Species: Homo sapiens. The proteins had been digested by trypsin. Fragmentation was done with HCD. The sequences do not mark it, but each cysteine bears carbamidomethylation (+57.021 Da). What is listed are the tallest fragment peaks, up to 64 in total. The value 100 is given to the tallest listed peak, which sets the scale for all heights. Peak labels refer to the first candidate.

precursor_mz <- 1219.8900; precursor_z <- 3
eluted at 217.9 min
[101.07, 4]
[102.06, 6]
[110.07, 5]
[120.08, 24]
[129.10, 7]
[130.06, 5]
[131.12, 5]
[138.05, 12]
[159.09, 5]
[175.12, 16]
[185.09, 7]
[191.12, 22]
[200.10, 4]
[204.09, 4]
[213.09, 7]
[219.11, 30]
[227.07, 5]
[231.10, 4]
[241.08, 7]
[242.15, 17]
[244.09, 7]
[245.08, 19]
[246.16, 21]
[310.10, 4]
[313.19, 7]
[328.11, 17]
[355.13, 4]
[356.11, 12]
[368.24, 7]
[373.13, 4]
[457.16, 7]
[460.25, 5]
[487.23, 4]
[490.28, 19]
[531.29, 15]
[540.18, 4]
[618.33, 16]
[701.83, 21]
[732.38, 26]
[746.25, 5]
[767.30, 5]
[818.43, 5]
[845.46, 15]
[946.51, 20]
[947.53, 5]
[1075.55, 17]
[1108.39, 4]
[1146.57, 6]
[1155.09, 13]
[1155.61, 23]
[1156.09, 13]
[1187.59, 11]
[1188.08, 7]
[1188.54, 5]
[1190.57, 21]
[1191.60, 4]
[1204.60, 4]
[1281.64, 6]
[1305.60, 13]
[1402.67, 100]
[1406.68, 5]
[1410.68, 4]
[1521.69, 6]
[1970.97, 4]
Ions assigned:
* 1402.67 = y12
* 219.11 = b2
* 732.38 = y6
* 120.08 = immonium F
* 191.12 = a2
* 246.16 = y2
* 701.83 = y12^2
* 1190.57 = y10
* 946.51 = y8
* 245.08 = ED internal
* 490.28 = y4
* 1075.55 = y9
* 242.15 = LQ internal
* 328.11 = PDD internal
* 618.33 = y5
* 175.12 = y1
* 531.29 = b5
* 845.46 = y7
* 1305.60 = y11
* 457.16 = PDDE internal
* 244.09 = EN internal
* 213.09 = PD internal
* 313.19 = LQA internal
* 185.09 = PD-CO internal
* 102.06 = immonium E
* 1281.64 = b11
* 460.25 = b4
* 110.07 = immonium H
* 227.07 = ED-H2O internal
* 487.23 = LNQM internal
* 101.07 = immonium Q
* 1410.68 = b12
* 200.10 = QA internal
* 373.13 = EEN internal
Candidates:
* AFLQAILEHEEENEEEDEVPDDETLNQMIAR via the M+1 peak, probability 85%
PTMs: none; Elemental formula: C154H238N40O61S; Calculated mass: 3655.6472 Da; Share of listed intensity explained: 72%; Protein: SWI/SNF-related matrix-associated actin-dependent regulator of chromatin subfamily A member 2 (SMARCA2, P51531); Protein positions: 1215-1245; Precursor neutral mass: 3656.648 Da (M+1 peak); Stretches of unproven order: A1-F2, L3-Q4, I6-E11, N13-V19, M28-I29